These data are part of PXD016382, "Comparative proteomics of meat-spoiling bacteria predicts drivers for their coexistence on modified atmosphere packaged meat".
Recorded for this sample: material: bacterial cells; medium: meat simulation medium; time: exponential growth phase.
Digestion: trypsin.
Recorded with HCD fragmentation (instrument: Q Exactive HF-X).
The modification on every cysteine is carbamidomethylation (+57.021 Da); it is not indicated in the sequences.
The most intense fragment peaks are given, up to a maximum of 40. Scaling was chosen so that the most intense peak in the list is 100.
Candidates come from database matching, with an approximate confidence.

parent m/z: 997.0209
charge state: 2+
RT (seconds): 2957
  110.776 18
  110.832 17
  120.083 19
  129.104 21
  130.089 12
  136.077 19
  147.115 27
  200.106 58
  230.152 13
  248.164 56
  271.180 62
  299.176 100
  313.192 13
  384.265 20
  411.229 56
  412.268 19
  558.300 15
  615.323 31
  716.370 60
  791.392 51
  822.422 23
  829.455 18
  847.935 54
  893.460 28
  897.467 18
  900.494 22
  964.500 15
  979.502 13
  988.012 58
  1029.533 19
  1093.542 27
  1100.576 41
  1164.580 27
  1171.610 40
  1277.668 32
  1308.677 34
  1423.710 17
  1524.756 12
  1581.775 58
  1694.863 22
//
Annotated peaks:
| m/z | ion |
|---|---|
| 147.115 | y1 |
| 248.164 | y2 |
| 411.229 | y3 |
| 558.300 | y4 |
| 615.323 | y5 |
| 716.370 | y6 |
| 829.455 | y7 |
| 900.494 | y8 |
| 1029.533 | y9 |
| 1100.576 | y10 |
| 1171.610 | y11 |
| 1308.677 | y12 |
| 1423.710 | y13 |
| 1524.756 | y14 |
| 1581.775 | y15 |
| 791.392 | y15(2+) |
| 1694.863 | y16 |
| 847.935 | y16(2+) |
| 897.467 | y17(2+) |
| 200.106 | b3 |
| 299.176 | b4 |
| 822.422 | b9 |
| 893.460 | b10 |
| 964.500 | b11 |
| 1093.542 | b12 |
| 1164.580 | b13 |
| 1277.668 | b14 |
| 129.104 | y1-H2O |
| 130.089 | y1-NH3 |
| 230.152 | y2-H2O |
| 271.180 | a4 |
| 988.012 | precursor-H2O(2+) |
| 120.083 | immonium F |
| 136.077 | immonium Y |
Shortlist:
1. AGAVIGTDHAAEAITGFYTK: confident, 99%
Monoisotopic mass: 1991.9953 Da
Backbone bonds with an ion: 17 of 19
Protein match: NH(3)-dependent NAD(+) synthetase (nadE, A0A2X0S8M6)
Protein positions: 153-172
Protein's organism: Brochothrix thermosphacta
Stretches of unproven order: A1-A3